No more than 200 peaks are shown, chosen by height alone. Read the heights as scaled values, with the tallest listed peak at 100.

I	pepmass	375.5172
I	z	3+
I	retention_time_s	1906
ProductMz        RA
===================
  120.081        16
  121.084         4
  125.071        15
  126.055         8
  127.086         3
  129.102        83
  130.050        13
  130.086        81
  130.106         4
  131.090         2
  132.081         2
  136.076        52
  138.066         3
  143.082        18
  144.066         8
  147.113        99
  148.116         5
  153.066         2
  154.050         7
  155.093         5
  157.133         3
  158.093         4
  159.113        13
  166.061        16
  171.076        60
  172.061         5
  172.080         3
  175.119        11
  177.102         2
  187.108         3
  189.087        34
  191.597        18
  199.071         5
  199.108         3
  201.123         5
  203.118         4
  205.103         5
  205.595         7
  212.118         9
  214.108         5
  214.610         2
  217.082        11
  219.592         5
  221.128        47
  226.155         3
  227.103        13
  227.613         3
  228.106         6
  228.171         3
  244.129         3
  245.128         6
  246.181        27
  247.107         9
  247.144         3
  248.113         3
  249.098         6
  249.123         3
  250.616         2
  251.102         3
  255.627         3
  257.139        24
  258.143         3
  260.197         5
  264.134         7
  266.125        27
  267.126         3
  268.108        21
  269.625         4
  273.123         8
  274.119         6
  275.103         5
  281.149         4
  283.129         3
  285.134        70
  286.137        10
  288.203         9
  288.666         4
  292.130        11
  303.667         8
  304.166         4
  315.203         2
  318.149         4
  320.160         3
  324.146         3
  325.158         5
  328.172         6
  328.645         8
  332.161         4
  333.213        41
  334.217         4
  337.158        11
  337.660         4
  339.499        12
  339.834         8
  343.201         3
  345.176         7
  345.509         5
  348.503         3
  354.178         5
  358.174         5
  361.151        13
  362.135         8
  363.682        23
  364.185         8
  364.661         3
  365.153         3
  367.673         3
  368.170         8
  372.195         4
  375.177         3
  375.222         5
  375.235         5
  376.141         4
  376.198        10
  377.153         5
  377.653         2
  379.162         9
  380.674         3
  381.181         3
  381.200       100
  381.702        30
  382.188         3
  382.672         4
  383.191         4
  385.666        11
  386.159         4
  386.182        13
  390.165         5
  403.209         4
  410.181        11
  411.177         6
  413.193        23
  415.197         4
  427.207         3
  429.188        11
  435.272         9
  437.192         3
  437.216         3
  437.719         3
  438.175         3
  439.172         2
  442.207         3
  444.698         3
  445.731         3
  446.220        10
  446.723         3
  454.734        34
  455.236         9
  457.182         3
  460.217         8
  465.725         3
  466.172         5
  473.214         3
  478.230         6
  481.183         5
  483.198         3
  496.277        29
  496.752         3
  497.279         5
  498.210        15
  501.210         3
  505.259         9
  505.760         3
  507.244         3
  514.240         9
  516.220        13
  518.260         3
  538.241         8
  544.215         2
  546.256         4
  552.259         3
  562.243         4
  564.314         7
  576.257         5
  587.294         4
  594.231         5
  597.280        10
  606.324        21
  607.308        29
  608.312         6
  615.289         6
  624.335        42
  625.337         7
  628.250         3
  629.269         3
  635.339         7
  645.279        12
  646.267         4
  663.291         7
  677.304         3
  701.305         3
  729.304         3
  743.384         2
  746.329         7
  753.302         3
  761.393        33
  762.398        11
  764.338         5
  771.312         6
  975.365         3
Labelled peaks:
| m/z | ion |
|---|---|
| 147.113 | y1 |
| 246.181 | y2 |
| 333.213 | y3 |
| 496.277 | y4 |
| 624.335 | y5 |
| 761.393 | y6 |
| 381.200 | y6++ |
| 454.734 | y7++ |
| 505.259 | y8++ |
| 217.082 | b2 |
| 501.210 | b4 |
| 629.269 | b5 |
| 129.102 | y1-H2O |
| 130.086 | y1-NH3 |
| 228.171 | y2-H2O |
| 315.203 | y3-H2O |
| 606.324 | y5-H2O |
| 607.308 | y5-NH3 |
| 303.667 | y5-H2O++ |
| 743.384 | y6-H2O |
| 372.195 | y6-H2O++ |
| 445.731 | y7-H2O++ |
| 446.220 | y7-NH3++ |
| 199.071 | b2-H2O |
| 483.198 | b4-H2O |
| 189.087 | a2 |
| 473.214 | a4 |
| 159.113 | internal SV-CO |
| 187.108 | internal SV |
| 221.128 | internal TF-CO |
| 249.123 | internal TF |
| 251.102 | internal YS |
| 257.139 | internal FH-CO |
| 264.134 | internal QY-CO |
| 266.125 | internal HQ |
| 285.134 | internal FH |
| 292.130 | internal QY |
| 361.151 | internal QYS-H2O |
| 368.170 | internal TFH-H2O |
| 379.162 | internal QYS |
| 386.182 | internal TFH |
| 413.193 | internal FHQ |
| 429.188 | internal HQY |
| 478.230 | internal QYSV |
| 514.240 | internal TFHQ |
| 516.220 | internal HQYS |
| 576.257 | internal FHQY |
| 120.081 | immonium F |
| 136.076 | immonium Y |
| 121.084 | immonium F 13C |
| 130.106 | y1-H2O 13C |
| 131.090 | y1-NH3 13C |
| 148.116 | y1 13C |
| 258.143 | internal FH-CO 13C |
| 267.126 | internal HQ 13C |
| 286.137 | internal FH 13C |
| 304.166 | y5-H2O++ 13C |
| 334.217 | y3 13C |
| 381.702 | y6++ 13C |
| 446.723 | y7-NH3++ 13C |
| 455.236 | y7++ 13C |
| 497.279 | y4 13C |
| 505.760 | y8++ 13C |
| 608.312 | y5-NH3 13C |
| 625.337 | y5 13C |
| 762.398 | y6 13C |
Candidates, best first:
- N[Deamidated]TFHQYSVK	0.99
Mods: deamidation on N1
Precursor error: -0.0 ppm
Matched intensity: 60%
Cleavages seen: 8 of 8
Protein match: Protein S100-A9 (S100A9, P06702)
Location: 17-25
Order not shown by the fragments: none

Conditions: Sample species: Homo sapiens. The data were collected using HCD fragmentation.